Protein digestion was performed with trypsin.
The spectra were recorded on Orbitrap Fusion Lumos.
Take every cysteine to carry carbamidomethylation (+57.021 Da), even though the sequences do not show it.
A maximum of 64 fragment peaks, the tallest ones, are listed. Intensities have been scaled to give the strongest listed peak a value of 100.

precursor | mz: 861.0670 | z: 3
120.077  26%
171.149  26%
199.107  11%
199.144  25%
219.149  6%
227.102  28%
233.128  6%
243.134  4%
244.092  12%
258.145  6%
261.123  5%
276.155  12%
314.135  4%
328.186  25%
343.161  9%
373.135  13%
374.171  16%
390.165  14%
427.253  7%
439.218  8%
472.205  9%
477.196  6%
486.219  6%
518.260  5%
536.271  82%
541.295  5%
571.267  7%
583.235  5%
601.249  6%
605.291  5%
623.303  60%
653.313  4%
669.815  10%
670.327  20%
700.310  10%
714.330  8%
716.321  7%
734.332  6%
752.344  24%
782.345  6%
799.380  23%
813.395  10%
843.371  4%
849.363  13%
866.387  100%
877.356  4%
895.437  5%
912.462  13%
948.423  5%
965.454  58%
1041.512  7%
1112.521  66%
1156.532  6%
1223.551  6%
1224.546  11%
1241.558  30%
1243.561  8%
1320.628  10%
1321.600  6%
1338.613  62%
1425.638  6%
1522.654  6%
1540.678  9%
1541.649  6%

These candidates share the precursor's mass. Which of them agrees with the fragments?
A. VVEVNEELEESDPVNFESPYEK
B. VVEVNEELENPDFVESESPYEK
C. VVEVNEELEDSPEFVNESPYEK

Best fit: C

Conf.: 99%
Labelled peaks: y7 866.387; y4 536.271; y9 1112.521; y11 1338.613; y5 623.303; y8 965.454; y10 1241.558; PE internal 227.102; a2 171.149; b2 199.144; b3 328.186; y6 752.344; b7 799.380; PEF internal 374.171; PYE internal 390.165; y7-NH3 849.363; b8 912.462; NEE internal 373.135; y2 276.155; NE internal 244.092; PE-CO internal 199.107; y10-NH3 1224.546; y11++ 669.815; EVNE internal 472.205; EVN internal 343.161; y13 1540.678; y3 439.218; b11 1243.561; PEFVNE internal 716.321; b9 1041.512; b4 427.253; y12 1425.638; y2-H2O 258.145; b7-NH3 782.345; y13-H2O 1522.654; NEEL internal 486.219; y11-NH3 1321.600; b10 1156.532; ESPY internal 477.196; y6-H2O 734.332; PY-CO internal 233.128; y10-H2O 1223.551; b5 541.295; y5-H2O 605.291; b8-NH3 895.437; PY internal 261.123; y8-NH3 948.423; y4-H2O 518.260; EL internal 243.134; b6-NH3 653.313; SPE internal 314.135